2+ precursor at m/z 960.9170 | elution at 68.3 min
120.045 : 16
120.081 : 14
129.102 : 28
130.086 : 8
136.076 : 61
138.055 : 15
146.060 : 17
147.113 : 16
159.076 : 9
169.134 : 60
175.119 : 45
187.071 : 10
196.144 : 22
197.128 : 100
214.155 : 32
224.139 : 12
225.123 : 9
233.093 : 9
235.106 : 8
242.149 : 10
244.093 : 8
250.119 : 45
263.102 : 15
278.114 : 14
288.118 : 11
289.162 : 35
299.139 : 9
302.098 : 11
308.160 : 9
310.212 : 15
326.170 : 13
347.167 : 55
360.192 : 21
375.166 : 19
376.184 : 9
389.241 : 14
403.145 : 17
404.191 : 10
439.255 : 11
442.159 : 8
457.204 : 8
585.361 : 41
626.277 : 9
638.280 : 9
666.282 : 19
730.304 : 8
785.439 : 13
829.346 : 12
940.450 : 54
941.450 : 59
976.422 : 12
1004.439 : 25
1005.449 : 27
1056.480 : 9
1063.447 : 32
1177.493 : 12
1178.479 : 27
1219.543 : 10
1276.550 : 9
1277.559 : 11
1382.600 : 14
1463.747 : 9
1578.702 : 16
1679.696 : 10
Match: QLTGEDVN[Deamidated]SFYGFDGDR [95%]
Modifications: deamidation on N8
Precursor error: +1.1 ppm
Share of listed intensity explained: 32%
Cleavages seen: 9 of 16
From protein: Peptidase S9 prolyl oligopeptidase catalytic domain-containing protein (TDE_0100, Q73RI8)
Location: 57-73
Species: Treponema denticola
Measured neutral mass: 1919.819 Da
Residues whose order the peaks leave open: Q1-L2, T3-D6, G12-D14, G15-D16
Assigned peaks:
mz,ion
120.081,immonium F
136.076,immonium Y
175.119,y1
214.155,a2
224.139,b2-H2O
225.123,b2-NH3
242.149,b2
288.118,internal TGE
302.098,internal GED
326.170,b3-NH3
347.167,y3
403.145,internal TGED
626.277,b6-H2O
666.282,y6
829.346,y7
976.422,y8
1063.447,y9
1178.479,y10
1277.559,y11
1679.696,y15

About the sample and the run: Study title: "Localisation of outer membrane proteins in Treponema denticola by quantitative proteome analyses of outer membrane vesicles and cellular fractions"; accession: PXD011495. Organism(s): Treponema denticola ATCC 35405. Label-free proteomics of Treponema denticola outer membrane vesicles and cellular fractions to localise outer membrane proteins and lipoproteins. Whole cell samples are compared with other fractions across replicates. The sample: strain: ATCC 35405. Proteins were cut into peptides with trypsin. Spectra from Q Exactive.